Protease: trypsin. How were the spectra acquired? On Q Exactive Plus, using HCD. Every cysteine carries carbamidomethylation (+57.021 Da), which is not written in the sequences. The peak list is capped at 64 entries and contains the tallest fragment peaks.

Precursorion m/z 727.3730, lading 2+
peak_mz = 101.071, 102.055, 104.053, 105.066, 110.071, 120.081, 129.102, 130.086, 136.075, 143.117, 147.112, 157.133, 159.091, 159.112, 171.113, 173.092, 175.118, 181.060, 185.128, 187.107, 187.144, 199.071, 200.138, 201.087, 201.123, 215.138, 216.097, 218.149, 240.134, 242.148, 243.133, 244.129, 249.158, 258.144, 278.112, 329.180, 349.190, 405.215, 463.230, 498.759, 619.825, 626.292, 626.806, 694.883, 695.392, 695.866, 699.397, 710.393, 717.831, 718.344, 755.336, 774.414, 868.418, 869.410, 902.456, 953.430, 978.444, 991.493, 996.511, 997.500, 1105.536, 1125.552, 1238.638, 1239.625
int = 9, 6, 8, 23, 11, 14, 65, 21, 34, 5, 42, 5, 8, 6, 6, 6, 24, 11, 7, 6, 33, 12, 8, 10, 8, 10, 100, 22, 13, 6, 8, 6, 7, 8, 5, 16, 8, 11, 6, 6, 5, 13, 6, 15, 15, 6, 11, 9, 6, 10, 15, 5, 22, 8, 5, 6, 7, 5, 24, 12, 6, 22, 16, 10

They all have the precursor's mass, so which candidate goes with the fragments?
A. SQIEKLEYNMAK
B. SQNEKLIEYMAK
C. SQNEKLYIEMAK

A; SQIEKLEYNMAK. b and y ions matched to peaks: 17 for A, 7 for B and 7 for C.

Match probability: 99%
Matched peaks:
mz,ion
147.112,y1
218.149,y2
349.190,y3
463.230,y4
626.292,y5
755.336,y6
868.418,y7
996.511,y8
498.759,y8^2
1125.552,y9
1238.638,y10
619.825,y10^2
216.097,b2
329.180,b3
699.397,b6
991.493,b8
1105.536,b9
129.102,y1-H2O
130.086,y1-NH3
200.138,y2-H2O
201.123,y2-NH3
199.071,b2-NH3
215.138,int IE-CO
240.134,int EK-H2O
242.148,int QI
243.133,int IE
258.144,int EK
278.112,int YN
101.071,Imm-Q
102.055,Imm-E
104.053,Imm-M
136.075,Imm-Y